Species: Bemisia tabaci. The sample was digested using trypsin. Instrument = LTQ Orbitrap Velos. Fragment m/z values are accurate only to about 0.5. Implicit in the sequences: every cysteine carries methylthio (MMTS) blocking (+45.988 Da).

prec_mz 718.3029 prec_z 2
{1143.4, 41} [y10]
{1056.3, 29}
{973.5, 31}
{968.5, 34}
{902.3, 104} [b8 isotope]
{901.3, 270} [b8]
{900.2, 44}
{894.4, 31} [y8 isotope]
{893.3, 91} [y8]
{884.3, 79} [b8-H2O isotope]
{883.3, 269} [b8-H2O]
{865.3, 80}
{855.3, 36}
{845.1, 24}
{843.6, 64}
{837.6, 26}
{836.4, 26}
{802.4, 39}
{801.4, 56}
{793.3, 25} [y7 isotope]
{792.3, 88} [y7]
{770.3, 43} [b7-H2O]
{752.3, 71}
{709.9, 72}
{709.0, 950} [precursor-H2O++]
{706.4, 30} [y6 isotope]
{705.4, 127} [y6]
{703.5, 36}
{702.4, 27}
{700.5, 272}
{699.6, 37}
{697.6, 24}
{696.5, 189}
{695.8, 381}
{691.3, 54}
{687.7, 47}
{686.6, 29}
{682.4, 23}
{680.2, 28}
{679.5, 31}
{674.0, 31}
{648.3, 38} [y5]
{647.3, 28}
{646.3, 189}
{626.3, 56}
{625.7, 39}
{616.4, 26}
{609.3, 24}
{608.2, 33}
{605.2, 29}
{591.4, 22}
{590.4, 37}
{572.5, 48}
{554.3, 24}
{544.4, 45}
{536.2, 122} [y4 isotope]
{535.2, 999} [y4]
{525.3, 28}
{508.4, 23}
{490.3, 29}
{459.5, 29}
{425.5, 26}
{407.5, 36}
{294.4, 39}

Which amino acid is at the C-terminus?
Arginine (R).

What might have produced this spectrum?
EYSYTSGIPCNR (confidence 99%)

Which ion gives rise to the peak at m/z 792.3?
You are looking at y7 at m/z 792.3, which corresponds to the last 7 residues (SGIPCNR), charge 1+.

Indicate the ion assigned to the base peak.
It is y4 at m/z 535.2: the last 4 residues (PCNR), charge 1+.

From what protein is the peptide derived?
Uncharacterized protein (BEMITA_LOCUS8115, A0A9P0F4F2), residues 127 to 138.